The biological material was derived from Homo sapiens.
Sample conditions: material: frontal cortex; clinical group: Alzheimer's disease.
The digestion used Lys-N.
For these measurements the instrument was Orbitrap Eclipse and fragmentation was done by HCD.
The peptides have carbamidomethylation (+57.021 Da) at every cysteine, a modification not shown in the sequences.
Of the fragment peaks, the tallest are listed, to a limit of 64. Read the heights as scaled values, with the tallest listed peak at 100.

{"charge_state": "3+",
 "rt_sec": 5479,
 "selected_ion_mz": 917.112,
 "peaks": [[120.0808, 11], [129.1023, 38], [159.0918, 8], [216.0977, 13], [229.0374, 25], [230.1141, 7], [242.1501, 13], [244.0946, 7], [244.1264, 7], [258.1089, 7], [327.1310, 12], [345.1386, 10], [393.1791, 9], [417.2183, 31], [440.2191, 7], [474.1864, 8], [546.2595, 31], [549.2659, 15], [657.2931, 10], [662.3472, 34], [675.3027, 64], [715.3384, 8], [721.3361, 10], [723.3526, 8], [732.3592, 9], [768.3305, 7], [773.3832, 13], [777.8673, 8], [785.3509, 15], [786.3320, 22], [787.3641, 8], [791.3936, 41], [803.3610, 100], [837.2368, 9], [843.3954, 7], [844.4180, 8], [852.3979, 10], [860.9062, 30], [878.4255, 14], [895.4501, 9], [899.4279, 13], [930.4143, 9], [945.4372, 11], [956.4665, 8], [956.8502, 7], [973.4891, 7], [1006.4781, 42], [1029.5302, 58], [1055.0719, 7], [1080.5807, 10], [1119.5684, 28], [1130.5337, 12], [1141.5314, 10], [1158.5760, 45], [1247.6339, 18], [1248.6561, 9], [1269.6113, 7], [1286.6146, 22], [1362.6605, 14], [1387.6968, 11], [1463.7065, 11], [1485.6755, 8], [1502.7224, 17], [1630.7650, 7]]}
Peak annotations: imm(F) 120.0808, int. SQ 216.0977, int. TQ 230.1141, int. QL 242.1501, int. QD 244.0946, b2+ 244.1264, int. QE 258.1089, int. ESQ-H2O 327.1310, int. ESQ 345.1386, y6-H2O++ 393.1791, y3+ 417.2183, int. DTQE 474.1864, y4+ 546.2595, b5+ 549.2659, y5-H2O+ 657.2931, b6+ 662.3472, y5+ 675.3027, b13-H2O++ 723.3526, b13++ 732.3592, b7-H2O+ 773.3832, y6-H2O+ 785.3509, y6-NH3+ 786.3320, b14-H2O++ 787.3641, b7+ 791.3936, y6+ 803.3610, b15-NH3++ 852.3979, b15++ 860.9062, b8+ 878.4255, y7-NH3+ 899.4279, b9+ 1006.4781, y8+ 1029.5302, b10+ 1119.5684, y9-NH3+ 1141.5314, y9+ 1158.5760, b11+ 1247.6339, y10-NH3+ 1269.6113, y10+ 1286.6146, b12+ 1362.6605, y11+ 1387.6968, b13+ 1463.7065, y12-NH3+ 1485.6755, y12+ 1502.7224, y13+ 1630.7650
What it could be:
1. KDFSALESQLQDTQELLQEENRQ, probability 99%
Modifications: none
Chemical formula: C115H185N33O45
Matched intensity: 80%
Cleavages seen: 16 of 22
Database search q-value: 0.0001
From protein: Myosin-9 (MYH9, P35579)
Location: 1301-1323
Measured neutral mass: 2748.314 Da
Order not fixed by the main ion series: K1-D2, F3-A5, N21-Q23